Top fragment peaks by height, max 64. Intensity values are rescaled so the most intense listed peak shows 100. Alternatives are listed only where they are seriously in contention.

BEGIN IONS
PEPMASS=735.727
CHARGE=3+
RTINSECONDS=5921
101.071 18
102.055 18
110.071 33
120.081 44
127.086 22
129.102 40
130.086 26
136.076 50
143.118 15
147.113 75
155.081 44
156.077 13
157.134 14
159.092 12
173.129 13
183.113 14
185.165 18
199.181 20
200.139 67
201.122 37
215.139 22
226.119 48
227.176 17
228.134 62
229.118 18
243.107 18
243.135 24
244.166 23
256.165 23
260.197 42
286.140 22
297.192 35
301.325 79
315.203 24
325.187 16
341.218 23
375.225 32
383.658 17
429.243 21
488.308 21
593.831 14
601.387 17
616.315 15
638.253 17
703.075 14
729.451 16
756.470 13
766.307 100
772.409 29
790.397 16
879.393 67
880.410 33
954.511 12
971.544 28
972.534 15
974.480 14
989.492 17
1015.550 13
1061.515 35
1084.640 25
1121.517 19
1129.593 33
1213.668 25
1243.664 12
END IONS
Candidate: GGHEADAQILELNQQLLDLK, probable, 90%
Modified residues: none
Chemical formula: C95H157N27O33
Intensity explained: 37%
Order taken from the database: G1-A7, N13-Q14
Peak identities:
147.113  y1
260.197  y2
375.225  y3
488.308  y4
601.387  y5
729.451  y6
971.544  y8
1084.640  y9
1213.668  y10
638.253  b7
766.307  b8
383.658  b8++
879.393  b9
1121.517  b11
129.102  y1-H2O
130.086  y1-NH3
954.511  y8-NH3
974.480  b10-H2O
101.071  Imm-Q
102.055  Imm-E
110.071  Imm-H

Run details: The sample derives from Mus musculus. Sample conditions: strain: C57BL/10J; extract: SDS lysate, MED FASP LysC and trypsin digest. Protease for the digest: trypsin. Tandem mass spectra were obtained on Q Exactive HF by means of HCD fragmentation.